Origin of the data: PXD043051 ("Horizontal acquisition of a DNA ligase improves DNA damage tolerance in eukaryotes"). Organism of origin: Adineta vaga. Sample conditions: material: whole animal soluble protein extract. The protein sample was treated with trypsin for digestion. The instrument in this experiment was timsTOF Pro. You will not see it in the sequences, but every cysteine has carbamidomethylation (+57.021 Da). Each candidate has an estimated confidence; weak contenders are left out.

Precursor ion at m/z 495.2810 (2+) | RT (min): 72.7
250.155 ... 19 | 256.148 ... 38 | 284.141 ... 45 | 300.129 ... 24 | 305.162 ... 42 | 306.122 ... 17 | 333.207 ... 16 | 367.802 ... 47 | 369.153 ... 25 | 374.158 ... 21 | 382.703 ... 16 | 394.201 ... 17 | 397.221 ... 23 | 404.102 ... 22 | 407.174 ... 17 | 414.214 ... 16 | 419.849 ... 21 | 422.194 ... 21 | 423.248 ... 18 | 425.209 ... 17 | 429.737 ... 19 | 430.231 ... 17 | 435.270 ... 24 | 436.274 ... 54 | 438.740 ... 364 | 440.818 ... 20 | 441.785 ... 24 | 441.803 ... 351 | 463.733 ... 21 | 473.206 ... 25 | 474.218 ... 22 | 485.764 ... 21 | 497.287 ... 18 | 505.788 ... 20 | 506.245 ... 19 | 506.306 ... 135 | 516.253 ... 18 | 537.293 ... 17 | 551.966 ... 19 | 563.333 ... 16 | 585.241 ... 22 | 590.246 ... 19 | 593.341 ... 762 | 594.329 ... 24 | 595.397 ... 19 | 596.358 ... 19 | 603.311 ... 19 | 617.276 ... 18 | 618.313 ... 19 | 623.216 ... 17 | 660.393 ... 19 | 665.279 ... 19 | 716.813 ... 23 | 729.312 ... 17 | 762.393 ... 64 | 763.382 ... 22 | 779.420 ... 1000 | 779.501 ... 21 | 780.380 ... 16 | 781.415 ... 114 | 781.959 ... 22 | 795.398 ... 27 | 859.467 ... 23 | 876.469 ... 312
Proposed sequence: LPWSALFR, probability 95%
Formula: C49H72N12O10
Calculated mass: 988.5494 Da
Precursor error: -2.0 ppm
Explained intensity: 65%
Cleavages seen: 5 of 7
Order not fixed by the main ion series: L6-R8
Marked peaks: y3 at 435.270; y4 at 506.306; y5 at 593.341; y6 at 779.420; y7 at 876.469; y7++ at 438.740; b3 at 397.221; y2-NH3 at 305.162; y6-NH3 at 762.393; y7-H2O++ at 429.737; y7-NH3++ at 430.231; internal PW at 284.141